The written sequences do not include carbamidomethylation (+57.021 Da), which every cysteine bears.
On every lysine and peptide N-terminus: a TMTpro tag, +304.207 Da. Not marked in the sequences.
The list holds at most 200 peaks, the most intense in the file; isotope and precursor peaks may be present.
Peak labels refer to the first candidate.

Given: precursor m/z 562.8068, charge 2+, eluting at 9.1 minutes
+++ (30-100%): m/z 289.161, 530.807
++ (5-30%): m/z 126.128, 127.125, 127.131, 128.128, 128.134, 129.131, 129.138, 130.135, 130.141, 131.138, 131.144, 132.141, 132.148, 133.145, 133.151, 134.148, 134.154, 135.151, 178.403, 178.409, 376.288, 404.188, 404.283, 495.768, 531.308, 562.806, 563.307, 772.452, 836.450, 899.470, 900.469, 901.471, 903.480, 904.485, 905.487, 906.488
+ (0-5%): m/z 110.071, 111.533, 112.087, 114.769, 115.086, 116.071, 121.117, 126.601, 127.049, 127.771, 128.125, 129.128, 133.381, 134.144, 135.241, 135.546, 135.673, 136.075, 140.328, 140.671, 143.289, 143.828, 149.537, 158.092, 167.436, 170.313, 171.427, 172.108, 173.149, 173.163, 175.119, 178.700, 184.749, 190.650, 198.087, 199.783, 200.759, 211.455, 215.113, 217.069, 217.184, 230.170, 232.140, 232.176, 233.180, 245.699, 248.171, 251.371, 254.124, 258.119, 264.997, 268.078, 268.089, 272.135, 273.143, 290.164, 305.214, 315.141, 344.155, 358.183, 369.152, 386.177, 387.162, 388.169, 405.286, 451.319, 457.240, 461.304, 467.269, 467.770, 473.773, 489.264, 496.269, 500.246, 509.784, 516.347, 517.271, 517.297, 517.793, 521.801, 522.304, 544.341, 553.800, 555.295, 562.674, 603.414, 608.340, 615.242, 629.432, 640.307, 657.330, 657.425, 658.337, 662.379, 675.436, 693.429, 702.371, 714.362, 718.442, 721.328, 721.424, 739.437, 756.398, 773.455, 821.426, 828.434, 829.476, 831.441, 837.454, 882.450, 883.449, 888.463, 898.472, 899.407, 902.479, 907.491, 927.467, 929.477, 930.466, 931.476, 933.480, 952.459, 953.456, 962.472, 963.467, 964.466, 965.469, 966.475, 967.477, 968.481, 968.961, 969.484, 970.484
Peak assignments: 112.09 = imm. R-NH3, 126.13 = reporter ion, 127.13 = reporter ion, 127.13 = reporter ion, 128.13 = reporter ion, 128.13 = reporter ion, 128.13 = reporter ion, 129.13 = reporter ion, 129.13 = reporter ion, 129.14 = reporter ion, 130.14 = reporter ion, 130.14 = reporter ion, 131.14 = reporter ion, 131.14 = reporter ion, 132.14 = reporter ion, 132.15 = reporter ion, 133.15 = reporter ion, 133.15 = reporter ion, 134.14 = reporter ion, 134.15 = reporter ion, 134.15 = reporter ion, 135.15 = reporter ion, 158.09 = y1-NH3+, 175.12 = y1+, 215.11 = y2-NH3+, 232.14 = y2+, 272.14 = y3-NH3+, 289.16 = y3+, 290.16 = y3+ iso1, 305.21 = tag ion, 376.29 = a1+, 386.18 = y4-H2O+, 387.16 = y4-NH3+, 404.19 = y4+, 404.28 = b1+, 405.29 = b1+ iso1, 461.30 = b2+, 500.25 = y5-NH3+, 517.27 = y5+, 530.81 = precursor-CH4SO++, 531.31 = precursor-CH4SO++ iso1, 544.34 = b3-CH4SO+, 553.80 = precursor-H2O++, 562.81 = precursor++, 563.31 = precursor++ iso1, 608.34 = b3+, 657.33 = y7-CH4SO+, 657.43 = b4-CH4SO+, 658.34 = y7-CH4SO+ iso1, 693.43 = a4+, 721.33 = y7+, 721.42 = b4+, 772.45 = b5-CH4SO+, 773.46 = b5-CH4SO+ iso1, 829.48 = b6-CH4SO+, 836.45 = b5+, 837.45 = b5+ iso1
First choice: VGM[Oxidation]LN[Deamidated]GGR
Match confidence: confident
Molecular formula: C40[13C]7H82N12[15N]2O15S | Calculated mass: 1123.5980 Da | Mass error: +0.9 ppm | Explained intensity: 66% | Backbone bonds with an ion: 7 of 7 | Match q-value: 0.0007 | Source protein: SEC23-interacting protein (SEC23IP, Q9Y6Y8) | Location: 939-946 | Neutral mass: 1123.599 Da | Order taken from the database: none

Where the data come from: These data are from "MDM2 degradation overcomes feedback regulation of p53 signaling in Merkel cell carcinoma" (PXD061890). The specimen is from Homo sapiens. The sample was digested using trypsin. Instrument and fragmentation method: Orbitrap Fusion Lumos, HCD.